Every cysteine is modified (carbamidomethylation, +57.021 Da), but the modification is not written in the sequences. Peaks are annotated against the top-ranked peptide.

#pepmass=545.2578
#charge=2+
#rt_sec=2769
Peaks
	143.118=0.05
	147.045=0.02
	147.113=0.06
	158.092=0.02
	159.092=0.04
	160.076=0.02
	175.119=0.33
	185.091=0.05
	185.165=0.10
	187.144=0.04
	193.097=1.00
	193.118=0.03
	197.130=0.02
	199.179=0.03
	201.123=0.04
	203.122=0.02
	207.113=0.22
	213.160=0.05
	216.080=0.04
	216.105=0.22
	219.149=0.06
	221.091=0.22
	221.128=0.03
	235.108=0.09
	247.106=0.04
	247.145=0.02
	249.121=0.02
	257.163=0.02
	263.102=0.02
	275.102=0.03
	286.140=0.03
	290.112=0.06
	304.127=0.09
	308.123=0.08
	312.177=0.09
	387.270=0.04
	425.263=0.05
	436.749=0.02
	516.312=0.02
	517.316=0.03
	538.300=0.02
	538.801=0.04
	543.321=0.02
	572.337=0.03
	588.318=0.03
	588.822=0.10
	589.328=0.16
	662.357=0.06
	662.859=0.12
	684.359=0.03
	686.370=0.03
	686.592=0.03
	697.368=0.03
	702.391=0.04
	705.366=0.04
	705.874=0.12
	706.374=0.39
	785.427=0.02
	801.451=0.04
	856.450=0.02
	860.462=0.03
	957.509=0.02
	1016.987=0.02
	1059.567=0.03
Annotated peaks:
  175.119 y(1)
  312.177 y(2)
  425.263 y(3)
  572.337 y(4)
  686.370 y(5)
  275.102 b(2)
  158.092 y(1)-NH3
  247.106 a(2)
Leading candidate: (-17.03)-QYENFIHR
Confidence: 90%
Chemical formula: C50H68N14O14 | Calculated monoisotopic mass: 1088.5039 Da | Explained intensity: 12% | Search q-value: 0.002 | Taxon: Bos taurus | Neutral mass: 1088.501 Da | Order not fixed by the main ion series: Q1-Y2

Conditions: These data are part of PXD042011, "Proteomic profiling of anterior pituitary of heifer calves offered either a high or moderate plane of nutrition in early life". The biological material was derived from Bos taurus. Conditions of this sample: material: anterior pituitary; time: 21 weeks of age. Proteolysis was carried out with trypsin. MS instrument: Q Exactive HF | fragmentation: HCD.